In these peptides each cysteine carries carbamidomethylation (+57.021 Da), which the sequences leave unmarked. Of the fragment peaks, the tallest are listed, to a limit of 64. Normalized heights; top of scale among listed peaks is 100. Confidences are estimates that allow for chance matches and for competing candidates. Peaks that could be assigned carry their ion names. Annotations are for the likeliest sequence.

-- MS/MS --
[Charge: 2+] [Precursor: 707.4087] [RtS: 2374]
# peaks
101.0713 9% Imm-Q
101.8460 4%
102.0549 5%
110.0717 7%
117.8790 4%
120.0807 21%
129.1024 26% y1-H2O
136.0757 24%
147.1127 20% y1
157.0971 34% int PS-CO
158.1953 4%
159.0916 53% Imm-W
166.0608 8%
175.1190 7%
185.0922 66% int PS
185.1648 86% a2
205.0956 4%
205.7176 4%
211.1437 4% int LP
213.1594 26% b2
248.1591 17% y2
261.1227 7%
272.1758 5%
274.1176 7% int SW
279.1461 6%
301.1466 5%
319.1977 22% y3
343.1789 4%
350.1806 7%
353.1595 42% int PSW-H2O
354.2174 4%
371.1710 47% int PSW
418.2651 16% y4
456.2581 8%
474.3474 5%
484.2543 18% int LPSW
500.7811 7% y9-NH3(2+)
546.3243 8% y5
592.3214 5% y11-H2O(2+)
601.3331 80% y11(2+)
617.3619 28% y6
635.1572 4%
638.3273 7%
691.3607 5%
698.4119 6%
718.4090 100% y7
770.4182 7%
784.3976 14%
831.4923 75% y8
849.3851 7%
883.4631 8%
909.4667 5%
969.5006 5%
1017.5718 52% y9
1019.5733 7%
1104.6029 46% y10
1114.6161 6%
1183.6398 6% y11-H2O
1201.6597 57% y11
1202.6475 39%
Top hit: VLPSWLTAQVATK
Chance of being right: 0.99
Close rivals: none in contention
Elemental formula: C66H108N16O18
Monoisotopic mass: 1412.8028 Da
Precursor mass error: +0.1 ppm
Intensity explained: 78%
Cleavages seen: 11 of 12
Taxon: Homo sapiens
Order not fixed by the main ion series: V1-L2

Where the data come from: Taxon: Homo sapiens. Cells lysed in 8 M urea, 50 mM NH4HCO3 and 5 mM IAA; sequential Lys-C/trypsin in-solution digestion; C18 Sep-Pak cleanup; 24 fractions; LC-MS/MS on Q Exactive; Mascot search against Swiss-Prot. Sample conditions: run type: fraction series; strain: MHCC97H; material: cells; health: hepatocellular carcinoma; method: Q Exactive, data-dependent LC-MS/MS; fraction: fraction 20. The method of fragmentation was HCD.